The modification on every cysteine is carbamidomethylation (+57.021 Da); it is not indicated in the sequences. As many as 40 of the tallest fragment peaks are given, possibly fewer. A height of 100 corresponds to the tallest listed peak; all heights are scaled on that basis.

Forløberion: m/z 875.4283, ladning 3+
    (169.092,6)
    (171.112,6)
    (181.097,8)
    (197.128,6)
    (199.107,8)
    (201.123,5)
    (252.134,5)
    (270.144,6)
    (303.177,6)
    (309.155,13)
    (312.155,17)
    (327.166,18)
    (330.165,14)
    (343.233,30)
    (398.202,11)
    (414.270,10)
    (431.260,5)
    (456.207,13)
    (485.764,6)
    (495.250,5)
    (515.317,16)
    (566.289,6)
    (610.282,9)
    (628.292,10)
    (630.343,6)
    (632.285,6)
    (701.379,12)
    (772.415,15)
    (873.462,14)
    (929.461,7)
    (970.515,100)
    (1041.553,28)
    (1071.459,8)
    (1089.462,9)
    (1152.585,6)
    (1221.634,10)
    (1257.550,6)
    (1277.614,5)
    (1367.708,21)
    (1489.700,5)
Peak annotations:
343.233: y3 +PVK
414.270: y4 +A
515.317: y5 +T
630.343: y6 +D
701.379: y7 +A
772.415: y8 +A
873.462: y9 +T
970.515: y10 +P
485.764: y10²⁺
1041.553: y11 +A
1367.708: y14 +PTQ
201.123: b2 +LS
330.165: b3 +E
1089.462: b12
1257.550: b14 +PA
1152.585: y12-NH3
312.155: b3-H2O
1071.459: b12-H2O
171.112: internal PT-CO
181.097: internal PT-H2O
197.128: internal PV
199.107: internal PT
252.134: internal APT-H2O
270.144: internal APT
309.155: internal PTQ-H2O
327.166: internal PTQ
398.202: internal APTQ
456.207: internal PTAAD
495.250: internal PAPTQ
566.289: internal PAPTQA
Ranking:
1. LSELSSGGDGGEPAPTQAPTAADTAPVK | very likely
Modifications: none
Molecular formula: C110H178N30O44
Calculated monoisotopic mass: 2623.2613 Da
Intensity explained: 86%
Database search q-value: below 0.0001
Measured neutral mass: 2623.263 Da
Order taken from the database: L1-S2, L4-E12, P13-A14, P15-Q17, P26-K28

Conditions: Sample details: organism: Cuerna striata; material: spermatostyles (pooled from several males); extract: SDS-PAGE gel slice, in-gel tryptic digest; fraction: gel slice 2. For digestion, trypsin was used. Spectrometer: Orbitrap Fusion Lumos.